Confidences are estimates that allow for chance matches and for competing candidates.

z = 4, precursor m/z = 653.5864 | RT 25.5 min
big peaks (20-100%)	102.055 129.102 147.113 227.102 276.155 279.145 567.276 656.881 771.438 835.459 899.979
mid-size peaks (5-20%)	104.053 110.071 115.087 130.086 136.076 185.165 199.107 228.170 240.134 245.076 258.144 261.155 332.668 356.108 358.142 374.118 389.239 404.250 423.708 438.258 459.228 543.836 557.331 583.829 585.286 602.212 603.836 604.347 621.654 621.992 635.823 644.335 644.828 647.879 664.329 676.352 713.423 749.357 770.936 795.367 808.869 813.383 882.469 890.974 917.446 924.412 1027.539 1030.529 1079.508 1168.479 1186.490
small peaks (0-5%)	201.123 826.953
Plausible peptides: {"ETKPEPMEEDLPENKKQALKEK": "90%"}
Monoisotopic mass: 2610.3211 Da
Matched intensity: 72%
Organism: Homo sapiens
Precursor neutral mass: 2610.316 Da
Stretches of unproven order: E1-E5, P6-M7, P12-E13, N14-L19
Annotation:
147.113 → y1+
276.155 → y2+
404.250 → y3+
543.836 → y9++
656.881 → y11++
438.258 → y11+++
713.423 → y12++
770.936 → y13++
835.459 → y14++
899.979 → y15++
676.352 → y17+++
585.286 → b5+
813.383 → b7+
1186.490 → b10+
129.102 → y1-H2O+
130.086 → y1-NH3+
258.144 → y2-H2O+
647.879 → y11-H2O++
890.974 → y15-H2O++
567.276 → b5-H2O+
664.329 → b6-H2O+
332.668 → b6-H2O++
795.367 → b7-H2O+
924.412 → b8-H2O+
1168.479 → b10-H2O+
102.055 → a1+
199.107 → internal PE-CO
227.102 → internal PE
245.076 → internal ED
356.108 → internal EED-H2O
358.142 → internal EPM
374.118 → internal EED
602.212 → internal PMEED
104.053 → imm. M
771.438 → y13++ iso1

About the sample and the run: Sample from Homo sapiens. The sample: method: strong cation exchange fractionation; extract: strong cation exchange peptide fraction; fraction: SCX fraction 5. Proteolysis: trypsin. Fragmentation type: HCD.